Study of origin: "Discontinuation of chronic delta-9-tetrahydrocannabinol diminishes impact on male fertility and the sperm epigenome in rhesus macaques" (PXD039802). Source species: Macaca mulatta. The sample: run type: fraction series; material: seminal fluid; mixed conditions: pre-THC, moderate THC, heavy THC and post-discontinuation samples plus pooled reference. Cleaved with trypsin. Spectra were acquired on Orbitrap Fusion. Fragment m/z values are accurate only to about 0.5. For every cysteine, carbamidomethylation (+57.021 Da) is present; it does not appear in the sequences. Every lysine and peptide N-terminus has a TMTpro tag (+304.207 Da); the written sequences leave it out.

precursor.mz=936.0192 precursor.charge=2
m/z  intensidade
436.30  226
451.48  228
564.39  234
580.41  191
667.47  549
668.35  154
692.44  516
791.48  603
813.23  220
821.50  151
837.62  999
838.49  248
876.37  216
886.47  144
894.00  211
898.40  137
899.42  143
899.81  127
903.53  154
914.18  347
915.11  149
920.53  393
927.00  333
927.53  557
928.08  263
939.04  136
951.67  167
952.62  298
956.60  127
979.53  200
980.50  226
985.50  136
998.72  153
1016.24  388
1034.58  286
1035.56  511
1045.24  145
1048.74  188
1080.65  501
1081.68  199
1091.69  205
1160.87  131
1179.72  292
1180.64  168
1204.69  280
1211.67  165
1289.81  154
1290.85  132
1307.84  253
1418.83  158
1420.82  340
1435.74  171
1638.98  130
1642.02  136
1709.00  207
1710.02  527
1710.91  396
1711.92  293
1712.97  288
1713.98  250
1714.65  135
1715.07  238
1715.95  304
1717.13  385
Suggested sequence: MQQVENGLSEK
Probability: 99%
PTMs: only the fixed ones; Formula: C67[13C]14H137N17[15N]4O26S; Monoisotopic mass: 1870.0115 Da; Bonds covered: 10 of 10; Observed mass: 1870.024 Da
Ions assigned:
y1 +K	451.48
y2 +E	580.41
y3 +S	667.47
y5 +GL	837.62
y6 +N	951.67
y7 +E	1080.65
y8 +V	1179.72
y9 +Q	1307.84
y10 +Q	1435.74
b1 +M	436.30
b2 +Q	564.39
b3 +Q	692.44
b4 +V	791.48
b5 +E	920.53
b6 +N	1034.58
b7 +G	1091.69
b8 +L	1204.69
b10 +SE	1420.82
y9-18	1289.81
y10-17	1418.83
b5-17	903.53
precursor-18^2+	927.00
y3 13C	668.35
y5 13C	838.49
y7 13C	1081.68
y8 13C	1180.64
y9-18 13C	1290.85